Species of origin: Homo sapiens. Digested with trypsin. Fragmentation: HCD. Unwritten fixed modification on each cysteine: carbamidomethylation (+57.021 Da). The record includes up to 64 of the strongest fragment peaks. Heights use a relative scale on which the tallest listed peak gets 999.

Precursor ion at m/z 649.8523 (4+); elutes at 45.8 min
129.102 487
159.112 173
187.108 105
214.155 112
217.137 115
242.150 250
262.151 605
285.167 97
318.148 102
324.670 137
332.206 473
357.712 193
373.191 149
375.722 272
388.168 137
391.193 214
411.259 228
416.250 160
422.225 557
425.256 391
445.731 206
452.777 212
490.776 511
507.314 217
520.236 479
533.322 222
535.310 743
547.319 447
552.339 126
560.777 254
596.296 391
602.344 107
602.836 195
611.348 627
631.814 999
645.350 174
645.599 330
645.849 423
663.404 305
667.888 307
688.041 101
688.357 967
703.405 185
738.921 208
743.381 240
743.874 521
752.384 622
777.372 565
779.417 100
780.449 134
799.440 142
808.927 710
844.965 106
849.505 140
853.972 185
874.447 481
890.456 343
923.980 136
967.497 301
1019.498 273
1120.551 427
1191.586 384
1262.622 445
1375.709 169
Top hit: RQHLKSVMLQIAATELEKEESR (confidence 99%)
Mods: none
Theoretical neutral mass: 2595.3803 Da
Precursor error: -0.1 ppm
Explained intensity: 90%
Protein's organism: Homo sapiens
Precursor neutral mass: 2595.380 Da
Stretches of unproven order: R1-Q2, S21-R22
Peak labels: 262.151 = y2; 391.193 = y3; 520.236 = y4; 324.670 = y5 2+; 777.372 = y6; 890.456 = y7; 445.731 = y7 2+; 1019.498 = y8; 1120.551 = y9; 560.777 = y9 2+; 1191.586 = y10; 596.296 = y10 2+; 1262.622 = y11; 631.814 = y11 2+; 1375.709 = y12; 688.357 = y12 2+; 752.384 = y13 2+; 808.927 = y14 2+; 874.447 = y15 2+; 923.980 = y16 2+; 967.497 = y17 2+; 285.167 = b2; 422.225 = b3; 535.310 = b4; 663.404 = b5; 332.206 = b5 2+; 375.722 = b6 2+; 849.505 = b7; 425.256 = b7 2+; 490.776 = b8 2+; 547.319 = b9 2+; 611.348 = b10 2+; 667.888 = b11 2+; 703.405 = b12 2+; 738.921 = b13 2+; 853.972 = b15 2+; 743.381 = y13-H2O 2+; 743.874 = y13-NH3 2+; 416.250 = b7-H2O 2+; 602.344 = b10-H2O 2+; 602.836 = b10-NH3 2+; 780.449 = b14-H2O 2+; 844.965 = b15-H2O 2+; 507.314 = a4; 645.350 = p-H2O 4+; 645.599 = p-NH3 4+; 159.112 = int(SV-CO); 187.108 = int(SV); 214.155 = int(LQ-CO); 242.150 = int(LQ); 318.148 = int(SVM); 373.191 = int(MLQ); 645.849 = p-NH3 4+ isotope